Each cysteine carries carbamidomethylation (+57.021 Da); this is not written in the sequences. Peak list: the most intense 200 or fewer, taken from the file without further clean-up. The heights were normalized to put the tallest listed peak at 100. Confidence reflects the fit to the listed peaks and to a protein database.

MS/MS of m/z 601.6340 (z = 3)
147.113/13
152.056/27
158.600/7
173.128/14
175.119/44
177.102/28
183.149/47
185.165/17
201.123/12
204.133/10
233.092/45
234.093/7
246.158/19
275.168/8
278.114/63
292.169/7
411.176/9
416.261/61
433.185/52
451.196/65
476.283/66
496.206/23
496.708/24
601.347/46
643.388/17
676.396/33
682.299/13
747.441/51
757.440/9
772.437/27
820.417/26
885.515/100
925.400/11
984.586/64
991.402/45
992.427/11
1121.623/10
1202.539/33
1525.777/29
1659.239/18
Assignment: YNMDSAHVLENIAVAR, very strong, 99%
Modifications: none; Monoisotopic mass: 1801.8781 Da; Error: +1.1 ppm; Intensity explained: 37%; Bond coverage: 9 of 15; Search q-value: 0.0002; Species: Caenorhabditis elegans; Residues the ladder does not order: M3-H7, N11-I12, A13-V14
Assigned peaks: y8+ at 885.515, y9+ at 984.586, b2+ at 278.114, y4+ at 416.261, y1+ at 175.119, y14+ at 1525.777, y7+ at 772.437, y15++ at 820.417, y2+ at 246.158, y6+ at 643.388

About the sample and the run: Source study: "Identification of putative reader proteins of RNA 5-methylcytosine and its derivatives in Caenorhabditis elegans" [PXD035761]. Material from Caenorhabditis elegans was analysed. Sample details: material: whole worm lysate, RNA bait pulldown; time: gravid adult; medium: NGM plates with E. coli HB101. The proteins were cleaved with trypsin. The data come from Q Exactive. Charge deconvolution was applied to those fragments whose charge was readable.